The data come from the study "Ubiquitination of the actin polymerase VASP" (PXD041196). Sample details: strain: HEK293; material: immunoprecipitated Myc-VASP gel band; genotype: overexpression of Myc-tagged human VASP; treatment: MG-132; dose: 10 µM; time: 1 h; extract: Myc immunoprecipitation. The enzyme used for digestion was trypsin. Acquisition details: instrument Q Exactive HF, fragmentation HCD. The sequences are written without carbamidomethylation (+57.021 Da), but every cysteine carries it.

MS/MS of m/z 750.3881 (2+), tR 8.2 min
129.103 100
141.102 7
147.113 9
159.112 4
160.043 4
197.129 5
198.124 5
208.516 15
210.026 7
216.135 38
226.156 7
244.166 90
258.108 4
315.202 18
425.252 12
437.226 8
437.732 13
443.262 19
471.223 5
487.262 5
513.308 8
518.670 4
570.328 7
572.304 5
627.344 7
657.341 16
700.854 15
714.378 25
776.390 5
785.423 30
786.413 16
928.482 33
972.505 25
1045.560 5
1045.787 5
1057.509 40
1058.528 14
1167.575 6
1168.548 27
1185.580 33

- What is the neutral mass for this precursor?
  The m/z less the proton mass (1.00728), all multiplied by 2, is 1498.762 Da.

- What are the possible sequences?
  VSKQEE(+14.02)ASGGPTAPK (probable)

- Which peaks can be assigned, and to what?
  129.103 (y1-H2O), 147.113 (y1), 159.112 (a2), 198.124 (internal SK-H2O), 216.135 (internal SK), 226.156 (y2-H2O), 244.166 (y2), 258.108 (internal QE), 315.202 (b3), 425.252 (b4-H2O), 437.226 (b8²⁺), 443.262 (b4), 513.308 (y5), 570.328 (y6), 572.304 (b5), 627.344 (y7), 657.341 (y13²⁺), 700.854 (y14²⁺), 714.378 (y8), 785.423 (y9), 786.413 (b7), 928.482 (y10), 1057.509 (y11), 1167.575 (b12-H2O), 1168.548 (b12-NH3), 1185.580 (b12)

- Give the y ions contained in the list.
  y1, y2, y5, y6, y7, y8, y9, y10, y11, y13 and y14.

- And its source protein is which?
  Vasodilator-stimulated phosphoprotein (VASP, P50552), residues 238 to 252.

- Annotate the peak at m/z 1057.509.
  m/z: 1057.509 | Ion: y11 | Description: the last 11 residues (EEASGGPTAPK), charge 1+